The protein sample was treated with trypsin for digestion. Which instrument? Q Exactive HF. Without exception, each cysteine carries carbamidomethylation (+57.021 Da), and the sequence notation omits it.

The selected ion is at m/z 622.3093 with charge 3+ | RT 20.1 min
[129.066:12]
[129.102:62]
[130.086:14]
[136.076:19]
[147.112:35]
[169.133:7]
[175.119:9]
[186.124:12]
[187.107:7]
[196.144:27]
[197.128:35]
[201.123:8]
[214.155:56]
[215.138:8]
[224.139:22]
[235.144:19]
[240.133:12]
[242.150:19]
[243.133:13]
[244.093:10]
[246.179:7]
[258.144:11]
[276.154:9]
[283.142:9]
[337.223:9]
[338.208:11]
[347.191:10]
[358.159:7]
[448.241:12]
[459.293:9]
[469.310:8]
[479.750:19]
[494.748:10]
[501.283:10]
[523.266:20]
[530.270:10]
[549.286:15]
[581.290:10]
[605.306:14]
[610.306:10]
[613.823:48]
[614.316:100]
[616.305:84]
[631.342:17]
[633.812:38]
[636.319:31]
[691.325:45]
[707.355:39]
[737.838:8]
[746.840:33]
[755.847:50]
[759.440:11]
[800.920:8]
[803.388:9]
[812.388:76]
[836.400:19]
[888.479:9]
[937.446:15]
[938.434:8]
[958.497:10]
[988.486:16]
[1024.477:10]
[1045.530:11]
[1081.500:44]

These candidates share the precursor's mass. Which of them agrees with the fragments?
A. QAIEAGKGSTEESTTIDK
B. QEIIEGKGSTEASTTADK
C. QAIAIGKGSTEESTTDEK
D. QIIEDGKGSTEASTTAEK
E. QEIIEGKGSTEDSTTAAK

Selected: D, QIIEDGKGSTEASTTAEK.

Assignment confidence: high, 99%
Labelled peaks: 147.112: y(1) | 276.154: y(2) | 347.191: y(3) | 448.241: y(4) | 549.286: y(5) | 636.319: y(6) | 707.355: y(7) | 836.400: y(8) | 937.446: y(9) | 1024.477: y(10) | 1081.500: y(11) | 605.306: y(12)++ | 633.812: y(13)++ | 691.325: y(14)++ | 755.847: y(15)++ | 812.388: y(16)++ | 242.150: b(2) | 129.102: y(1)-H2O | 130.086: y(1)-NH3 | 258.144: y(2)-H2O | 746.840: y(15)-H2O++ | 803.388: y(16)-H2O++ | 224.139: b(2)-H2O | 337.223: b(3)-H2O | 338.208: b(3)-NH3 | 581.290: b(5)-H2O | 214.155: a(2) | 616.305: p-H2O+++ | 186.124: internal-GK | 215.138: internal-IE-CO | 243.133: internal-IE | 358.159: internal-IED